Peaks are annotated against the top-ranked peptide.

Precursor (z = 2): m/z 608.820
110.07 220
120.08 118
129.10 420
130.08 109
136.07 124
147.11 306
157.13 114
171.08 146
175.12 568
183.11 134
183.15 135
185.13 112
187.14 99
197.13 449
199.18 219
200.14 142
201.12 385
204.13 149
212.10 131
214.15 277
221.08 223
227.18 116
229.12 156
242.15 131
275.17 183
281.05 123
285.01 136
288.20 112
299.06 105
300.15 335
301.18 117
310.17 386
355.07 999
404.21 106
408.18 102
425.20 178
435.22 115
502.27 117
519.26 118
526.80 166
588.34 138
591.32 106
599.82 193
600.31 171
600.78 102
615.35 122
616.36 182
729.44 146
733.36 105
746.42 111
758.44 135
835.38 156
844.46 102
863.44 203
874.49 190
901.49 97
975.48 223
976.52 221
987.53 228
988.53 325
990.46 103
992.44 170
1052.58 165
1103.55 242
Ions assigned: 129.10 (y1-H2O) | 147.11 (y1) | 214.15 (a2) | 975.48 (y10) | 599.82 (parent-H2O²⁺) | 275.17 (y3) | 600.31 (parent-NH3²⁺) | 204.13 (y2) | 588.34 (y6) | 758.44 (y8) | 242.15 (b2) | 130.08 (y1-NH3) | 404.21 (y4)
Interpretation: QLGC[Carbamidomethyl]GLALEAGK, probability 0.99
Modified residues: carbamidomethylation on C4
Molecular formula: C51H89N15O17S
Monoisotopic mass: 1215.6282 Da
Bonds covered: 7 of 11
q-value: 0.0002
Species: Bos taurus
Residues the ladder does not order: Q1-L2, G3-C4, G5-L6, A7-L8

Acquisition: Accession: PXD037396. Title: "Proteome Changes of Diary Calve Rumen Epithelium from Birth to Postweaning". The biological source of the sample is Bos taurus. Experimental condition: strain: Holstein; material: rumen epithelium. The peptides come from proteins digested with trypsin. Note that the data were acquired on Q Exactive HF with HCD fragmentation.